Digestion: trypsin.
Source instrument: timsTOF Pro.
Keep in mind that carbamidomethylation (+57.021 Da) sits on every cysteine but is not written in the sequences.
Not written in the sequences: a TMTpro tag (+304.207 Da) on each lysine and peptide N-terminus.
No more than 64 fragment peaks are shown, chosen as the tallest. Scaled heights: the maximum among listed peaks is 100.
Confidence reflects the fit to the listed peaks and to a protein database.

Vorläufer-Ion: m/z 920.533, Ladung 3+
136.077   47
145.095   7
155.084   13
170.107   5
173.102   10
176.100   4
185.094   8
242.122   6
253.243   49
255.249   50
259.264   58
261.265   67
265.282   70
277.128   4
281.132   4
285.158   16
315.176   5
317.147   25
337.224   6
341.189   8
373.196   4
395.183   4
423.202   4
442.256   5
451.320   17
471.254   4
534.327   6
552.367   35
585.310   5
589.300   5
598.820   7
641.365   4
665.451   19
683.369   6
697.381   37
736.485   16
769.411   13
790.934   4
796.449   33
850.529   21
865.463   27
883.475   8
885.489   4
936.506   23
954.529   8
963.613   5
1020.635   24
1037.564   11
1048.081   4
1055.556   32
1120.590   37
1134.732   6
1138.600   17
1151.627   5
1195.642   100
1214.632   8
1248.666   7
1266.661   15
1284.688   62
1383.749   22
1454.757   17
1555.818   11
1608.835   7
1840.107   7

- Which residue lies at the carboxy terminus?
  It is lysine (K).

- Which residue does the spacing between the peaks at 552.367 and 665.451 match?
  The observed gap, 113.084, agrees with the residue mass of leucine or isoleucine (L/I), 113.084.

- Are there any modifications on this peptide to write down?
  No, nothing to report.

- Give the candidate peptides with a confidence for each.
  GTAYVSATTGAVATALGLNALTK (99%)

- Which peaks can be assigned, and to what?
  136.077 -> Y immonium, 451.320 -> y1, 534.327 -> b3, 552.367 -> y2, 665.451 -> y3, 697.381 -> b4, 736.485 -> y4, 796.449 -> b5, 850.529 -> y5, 865.463 -> b6-H2O, 883.475 -> b6, 936.506 -> b7-H2O, 954.529 -> b7, 963.613 -> y6, 1020.635 -> y7, 1037.564 -> b8-H2O, 1055.556 -> b8, 1138.600 -> b9-H2O, 1195.642 -> b10-H2O, 1266.661 -> b11-H2O, 1284.688 -> b11, 1383.749 -> b12, 1454.757 -> b13, 1555.818 -> b14, 1608.835 -> b15-H2O

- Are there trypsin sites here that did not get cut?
  Zero missed sites.

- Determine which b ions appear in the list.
  b3, b4, b5, b6, b7, b8, b11, b12, b13 and b14.